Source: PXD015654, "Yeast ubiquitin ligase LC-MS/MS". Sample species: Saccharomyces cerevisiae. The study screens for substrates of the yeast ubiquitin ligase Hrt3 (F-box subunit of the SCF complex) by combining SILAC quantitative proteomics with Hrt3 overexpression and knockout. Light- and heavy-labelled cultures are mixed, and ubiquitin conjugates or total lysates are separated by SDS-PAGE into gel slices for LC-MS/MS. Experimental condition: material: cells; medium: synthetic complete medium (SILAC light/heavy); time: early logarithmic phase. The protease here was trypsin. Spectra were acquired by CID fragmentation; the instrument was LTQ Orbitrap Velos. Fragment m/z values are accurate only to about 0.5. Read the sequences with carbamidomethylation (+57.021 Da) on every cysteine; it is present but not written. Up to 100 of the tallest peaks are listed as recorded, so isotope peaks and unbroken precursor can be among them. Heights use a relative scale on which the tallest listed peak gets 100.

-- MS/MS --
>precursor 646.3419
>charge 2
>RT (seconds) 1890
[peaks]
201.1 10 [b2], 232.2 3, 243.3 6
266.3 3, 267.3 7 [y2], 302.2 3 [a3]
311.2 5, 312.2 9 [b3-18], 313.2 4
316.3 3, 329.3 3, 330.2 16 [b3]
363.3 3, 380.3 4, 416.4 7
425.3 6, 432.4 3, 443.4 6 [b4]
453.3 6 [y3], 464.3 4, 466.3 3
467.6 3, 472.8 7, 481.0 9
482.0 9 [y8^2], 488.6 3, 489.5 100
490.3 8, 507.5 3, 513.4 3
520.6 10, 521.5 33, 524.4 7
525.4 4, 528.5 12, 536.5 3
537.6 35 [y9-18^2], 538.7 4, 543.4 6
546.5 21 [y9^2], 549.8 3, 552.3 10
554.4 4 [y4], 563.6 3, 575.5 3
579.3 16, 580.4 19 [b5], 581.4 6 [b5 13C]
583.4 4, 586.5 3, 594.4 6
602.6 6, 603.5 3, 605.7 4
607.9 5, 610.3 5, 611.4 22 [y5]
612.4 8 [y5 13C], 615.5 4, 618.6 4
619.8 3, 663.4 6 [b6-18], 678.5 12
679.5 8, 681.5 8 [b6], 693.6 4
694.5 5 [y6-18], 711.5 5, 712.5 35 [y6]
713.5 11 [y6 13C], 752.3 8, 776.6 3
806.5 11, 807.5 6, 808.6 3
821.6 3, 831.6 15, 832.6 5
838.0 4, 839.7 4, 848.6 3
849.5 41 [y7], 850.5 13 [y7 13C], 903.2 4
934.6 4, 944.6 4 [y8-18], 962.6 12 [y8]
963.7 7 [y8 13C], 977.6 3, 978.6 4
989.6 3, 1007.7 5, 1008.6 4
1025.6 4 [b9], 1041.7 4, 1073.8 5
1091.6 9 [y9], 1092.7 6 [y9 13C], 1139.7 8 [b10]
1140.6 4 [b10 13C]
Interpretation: SIELHTGTWNK[+6.0201]
Estimated confidence: high
Modifications: a heavy SILAC label on K11; Calculated monoisotopic mass: 1290.6664 Da; Explained intensity: 42%; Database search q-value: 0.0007; Neutral mass: 1290.669 Da